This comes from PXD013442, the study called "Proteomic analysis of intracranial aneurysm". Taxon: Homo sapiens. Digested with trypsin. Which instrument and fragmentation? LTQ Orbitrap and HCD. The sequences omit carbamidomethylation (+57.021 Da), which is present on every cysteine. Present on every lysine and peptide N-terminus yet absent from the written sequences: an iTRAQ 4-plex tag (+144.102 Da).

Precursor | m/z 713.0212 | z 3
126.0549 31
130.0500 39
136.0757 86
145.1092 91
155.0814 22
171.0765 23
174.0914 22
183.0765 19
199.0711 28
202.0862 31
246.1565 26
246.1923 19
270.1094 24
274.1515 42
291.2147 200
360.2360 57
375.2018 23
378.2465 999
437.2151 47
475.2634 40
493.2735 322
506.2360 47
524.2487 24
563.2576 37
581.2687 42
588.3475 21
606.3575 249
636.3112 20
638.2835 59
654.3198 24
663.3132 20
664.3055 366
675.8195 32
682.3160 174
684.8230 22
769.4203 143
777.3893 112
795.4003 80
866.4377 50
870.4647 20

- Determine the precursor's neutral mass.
  2136.042 Da = 3 × (m/z − 1.00728).

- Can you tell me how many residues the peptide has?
  Residue count: 17.

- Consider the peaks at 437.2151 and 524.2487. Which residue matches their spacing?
  The spacing comes out at 87.0336. That corresponds to serine (S), residue mass 87.0320.

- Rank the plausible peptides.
  EYSGTIASEANTYLN(+0.98)SK
Match probability: 0.99
Also possible: -

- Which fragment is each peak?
  291.2147 → y1
378.2465 → y2
493.2735 → y3
606.3575 → y4
769.4203 → y5
870.4647 → y6
636.3112 → y10^2
274.1515 → b1
437.2151 → b2
524.2487 → b3
581.2687 → b4
682.3160 → b5
795.4003 → b6
866.4377 → b7
360.2360 → y2-H2O
475.2634 → y3-H2O
588.3475 → y4-H2O
506.2360 → b3-H2O
563.2576 → b4-H2O
664.3055 → b5-H2O
777.3893 → b6-H2O
246.1565 → a1
654.3198 → a5
136.0757 → imm Y
145.1092 → intact tag